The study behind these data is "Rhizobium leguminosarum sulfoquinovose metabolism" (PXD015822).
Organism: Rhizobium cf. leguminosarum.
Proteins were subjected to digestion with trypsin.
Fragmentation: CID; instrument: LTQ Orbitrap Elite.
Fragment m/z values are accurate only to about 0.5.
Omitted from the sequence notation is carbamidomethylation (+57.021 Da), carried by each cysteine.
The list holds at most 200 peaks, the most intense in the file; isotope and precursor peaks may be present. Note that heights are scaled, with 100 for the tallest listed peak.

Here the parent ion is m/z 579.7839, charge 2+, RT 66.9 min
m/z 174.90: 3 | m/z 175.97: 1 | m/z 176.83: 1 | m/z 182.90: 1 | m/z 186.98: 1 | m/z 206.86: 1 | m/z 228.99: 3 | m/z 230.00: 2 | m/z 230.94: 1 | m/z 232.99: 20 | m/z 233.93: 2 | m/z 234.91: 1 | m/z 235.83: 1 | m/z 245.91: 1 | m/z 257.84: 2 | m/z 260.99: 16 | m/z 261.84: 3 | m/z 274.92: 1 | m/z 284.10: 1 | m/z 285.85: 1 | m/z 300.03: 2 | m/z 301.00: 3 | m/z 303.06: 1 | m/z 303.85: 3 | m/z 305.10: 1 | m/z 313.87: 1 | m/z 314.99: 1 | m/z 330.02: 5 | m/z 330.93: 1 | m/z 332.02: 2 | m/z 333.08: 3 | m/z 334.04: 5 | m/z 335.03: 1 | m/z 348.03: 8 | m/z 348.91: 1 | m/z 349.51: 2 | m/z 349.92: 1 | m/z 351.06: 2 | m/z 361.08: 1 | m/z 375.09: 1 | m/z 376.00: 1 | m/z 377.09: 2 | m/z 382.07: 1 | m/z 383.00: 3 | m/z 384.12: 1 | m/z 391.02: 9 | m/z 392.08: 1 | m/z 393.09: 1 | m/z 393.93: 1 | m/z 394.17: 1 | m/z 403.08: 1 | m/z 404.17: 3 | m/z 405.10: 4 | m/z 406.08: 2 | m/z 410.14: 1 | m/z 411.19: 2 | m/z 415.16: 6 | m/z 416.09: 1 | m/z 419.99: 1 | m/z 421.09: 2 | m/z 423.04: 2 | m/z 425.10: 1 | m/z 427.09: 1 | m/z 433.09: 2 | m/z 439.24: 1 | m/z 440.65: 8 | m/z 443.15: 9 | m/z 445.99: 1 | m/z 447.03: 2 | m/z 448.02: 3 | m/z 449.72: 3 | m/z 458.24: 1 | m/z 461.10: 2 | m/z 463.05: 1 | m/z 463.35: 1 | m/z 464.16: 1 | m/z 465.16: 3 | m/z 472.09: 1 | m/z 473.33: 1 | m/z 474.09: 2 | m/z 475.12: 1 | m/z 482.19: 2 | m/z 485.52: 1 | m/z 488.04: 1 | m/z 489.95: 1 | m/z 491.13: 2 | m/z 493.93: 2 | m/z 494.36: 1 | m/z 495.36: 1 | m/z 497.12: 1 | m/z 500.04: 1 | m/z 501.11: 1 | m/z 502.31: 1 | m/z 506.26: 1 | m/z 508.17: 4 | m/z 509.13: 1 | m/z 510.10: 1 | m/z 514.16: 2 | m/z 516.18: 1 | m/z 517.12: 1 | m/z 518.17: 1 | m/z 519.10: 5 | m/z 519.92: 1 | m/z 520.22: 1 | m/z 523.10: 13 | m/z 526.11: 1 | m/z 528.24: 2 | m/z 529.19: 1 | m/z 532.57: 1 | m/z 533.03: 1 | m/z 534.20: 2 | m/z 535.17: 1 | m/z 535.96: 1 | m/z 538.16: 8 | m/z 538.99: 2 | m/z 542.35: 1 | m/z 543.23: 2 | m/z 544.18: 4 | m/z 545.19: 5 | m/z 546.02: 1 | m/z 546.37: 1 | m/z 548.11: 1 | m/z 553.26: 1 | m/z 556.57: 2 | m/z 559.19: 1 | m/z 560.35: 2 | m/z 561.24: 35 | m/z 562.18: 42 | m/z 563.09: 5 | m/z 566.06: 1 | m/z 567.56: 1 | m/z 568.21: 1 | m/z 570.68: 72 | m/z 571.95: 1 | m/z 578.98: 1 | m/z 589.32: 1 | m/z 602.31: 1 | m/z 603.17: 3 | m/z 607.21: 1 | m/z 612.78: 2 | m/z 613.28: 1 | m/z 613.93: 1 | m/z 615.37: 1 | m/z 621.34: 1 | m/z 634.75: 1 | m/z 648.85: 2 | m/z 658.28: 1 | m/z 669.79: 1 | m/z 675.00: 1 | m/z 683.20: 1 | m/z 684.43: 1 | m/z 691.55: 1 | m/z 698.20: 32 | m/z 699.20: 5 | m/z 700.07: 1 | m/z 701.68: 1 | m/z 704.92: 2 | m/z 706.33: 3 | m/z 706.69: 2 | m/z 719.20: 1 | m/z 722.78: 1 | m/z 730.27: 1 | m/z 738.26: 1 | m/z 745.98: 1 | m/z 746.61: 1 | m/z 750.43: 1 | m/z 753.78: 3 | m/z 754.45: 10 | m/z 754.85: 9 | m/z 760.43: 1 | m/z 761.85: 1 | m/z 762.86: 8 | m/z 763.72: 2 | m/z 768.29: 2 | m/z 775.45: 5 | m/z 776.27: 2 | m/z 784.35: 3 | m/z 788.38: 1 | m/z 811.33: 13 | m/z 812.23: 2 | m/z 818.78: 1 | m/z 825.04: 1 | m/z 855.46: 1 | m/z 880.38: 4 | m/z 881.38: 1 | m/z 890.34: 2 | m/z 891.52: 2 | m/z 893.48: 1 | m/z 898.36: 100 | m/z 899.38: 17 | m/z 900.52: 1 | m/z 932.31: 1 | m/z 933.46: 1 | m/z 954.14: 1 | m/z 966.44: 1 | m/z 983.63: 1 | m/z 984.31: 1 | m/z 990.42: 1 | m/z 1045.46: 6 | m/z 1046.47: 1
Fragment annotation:
174.90  y1+ +R
391.02  y3+ +SE
538.16  y4+ +F
698.20  y5+ +C
811.33  y6+ +I
898.36  y7+ +S
449.72  y7++
1045.46  y8+ +F
523.10  y8++
260.99  b2+ +IF
348.03  b3+ +S
461.10  b4+ +I
880.38  y7-H2O+
440.65  y7-H2O++
330.02  b3-H2O+
443.15  b4-H2O+
603.17  b5-H2O+
232.99  a2+
570.68  p-H2O++
392.08  y3+ iso1
538.99  y4+ iso1
699.20  y5+ iso1
812.23  y6+ iso1
881.38  y7-H2O+ iso1
899.38  y7+ iso1
1046.47  y8+ iso1
ID: IFSICFSER - secure
Formula: C52H79N13O15S; Monoisotopic mass: 1157.5539 Da; Share of listed intensity explained: 50%; Backbone bonds with an ion: 7 of 8; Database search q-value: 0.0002